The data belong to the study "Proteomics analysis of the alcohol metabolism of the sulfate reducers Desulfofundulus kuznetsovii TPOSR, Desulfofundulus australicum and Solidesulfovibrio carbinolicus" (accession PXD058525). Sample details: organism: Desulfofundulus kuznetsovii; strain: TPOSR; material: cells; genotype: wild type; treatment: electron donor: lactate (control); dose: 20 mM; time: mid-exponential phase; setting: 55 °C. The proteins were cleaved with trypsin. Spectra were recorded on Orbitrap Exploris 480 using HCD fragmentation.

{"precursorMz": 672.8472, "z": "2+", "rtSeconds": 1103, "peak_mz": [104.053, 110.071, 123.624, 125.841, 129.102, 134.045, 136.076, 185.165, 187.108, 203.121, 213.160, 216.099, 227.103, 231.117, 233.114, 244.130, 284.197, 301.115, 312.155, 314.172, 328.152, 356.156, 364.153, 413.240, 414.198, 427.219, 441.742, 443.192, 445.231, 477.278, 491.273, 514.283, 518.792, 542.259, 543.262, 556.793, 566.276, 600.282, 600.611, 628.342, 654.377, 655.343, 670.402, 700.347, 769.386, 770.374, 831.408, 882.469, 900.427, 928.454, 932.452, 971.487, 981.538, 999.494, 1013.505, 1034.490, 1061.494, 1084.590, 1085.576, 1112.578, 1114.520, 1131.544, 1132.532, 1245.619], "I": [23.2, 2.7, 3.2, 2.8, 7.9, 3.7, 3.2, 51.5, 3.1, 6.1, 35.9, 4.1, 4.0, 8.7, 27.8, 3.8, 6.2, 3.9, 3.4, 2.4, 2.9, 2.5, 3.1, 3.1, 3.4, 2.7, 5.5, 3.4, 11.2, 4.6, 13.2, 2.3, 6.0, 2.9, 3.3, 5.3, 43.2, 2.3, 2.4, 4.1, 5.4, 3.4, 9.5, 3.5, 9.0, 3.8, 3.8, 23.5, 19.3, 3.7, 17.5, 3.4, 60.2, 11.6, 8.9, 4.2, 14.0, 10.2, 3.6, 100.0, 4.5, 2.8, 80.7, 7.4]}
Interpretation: VLAETRPDVMVD
Confidence in the match: 99%
PTMs: none | Chemical formula: C57H97N15O20S | Monoisotopic mass: 1343.6755 Da | Backbone bonds with an ion: 9 of 11 | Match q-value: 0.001 | Protein match: 4-hydroxy-tetrahydrodipicolinate reductase (dapB, A0A1M6B6A5) | Neutral mass: 1343.680 Da | Order taken from the database: R6-D8
Peaks accounted for:
ion	m/z
b10	1112.578
y10	1132.532
b9	981.538
a2	185.165
b2	213.160
y2	233.114
b8	882.469
Imm-M	104.053
y8	932.452
y9	1061.494
b9++	491.273
a10	1084.590
int. VM	231.117
y11	1245.619
b3	284.197
int. VM-CO	203.121
b8++	441.742
b10++	556.793
y10-H2O	1114.520
y7	831.408
y1	134.045
int. PDV	312.155
y3	364.153
b4	413.240
int. LAE	314.172
b5	514.283